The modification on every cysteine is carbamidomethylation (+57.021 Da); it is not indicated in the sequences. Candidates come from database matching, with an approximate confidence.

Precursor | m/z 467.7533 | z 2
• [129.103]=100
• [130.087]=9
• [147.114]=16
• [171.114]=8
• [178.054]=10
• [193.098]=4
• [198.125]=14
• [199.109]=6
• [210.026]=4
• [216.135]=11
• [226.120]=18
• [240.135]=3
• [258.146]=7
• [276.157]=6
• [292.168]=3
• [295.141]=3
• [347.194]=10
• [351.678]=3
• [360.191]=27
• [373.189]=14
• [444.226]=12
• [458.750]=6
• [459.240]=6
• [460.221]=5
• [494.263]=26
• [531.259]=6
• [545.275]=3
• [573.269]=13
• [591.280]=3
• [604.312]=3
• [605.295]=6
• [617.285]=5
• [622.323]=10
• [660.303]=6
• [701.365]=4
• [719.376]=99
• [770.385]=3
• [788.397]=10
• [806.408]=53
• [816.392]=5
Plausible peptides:
* KSPQFAEK | 99%
Modified residues: none; Monoisotopic mass: 933.4920 Da; Precursor error: +0.1 ppm; From protein: Putative hydroxylamine oxidoreductase hao (hao, Q1Q5N7); Taxon: Kuenenia stuttgartiensis; Measured neutral mass: 933.492 Da; Residues the ladder does not order: none
Annotation:
- 147.11: y1
- 276.16: y2
- 347.19: y3
- 494.26: y4
- 622.32: y5
- 719.38: y6
- 360.19: y6^2
- 806.41: y7
- 216.14: b2
- 788.40: b7
- 129.10: y1-H2O
- 130.09: y1-NH3
- 258.15: y2-H2O
- 604.31: y5-H2O
- 605.30: y5-NH3
- 701.37: y6-H2O
- 351.68: y6-NH3^2
- 198.13: b2-H2O
- 199.11: b2-NH3
- 770.39: b7-H2O
- 458.75: prec-H2O^2
- 459.24: prec-NH3^2
- 226.12: int PQ
- 373.19: int PQF
- 444.23: int PQFA
- 460.22: int SPQF
- 573.27: int PQFAE

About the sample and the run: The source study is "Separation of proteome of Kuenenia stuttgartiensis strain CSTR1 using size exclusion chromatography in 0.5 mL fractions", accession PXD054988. Species of origin: Candidatus Kuenenia stuttgartensis. Sample conditions: run type: fraction series; strain: CSTR1; material: cell extract; extract: size exclusion fraction F4 (0.5 mL); fraction: F4. The digestion used trypsin. Fragmentation was carried out by HCD, with Orbitrap Fusion as the instrument.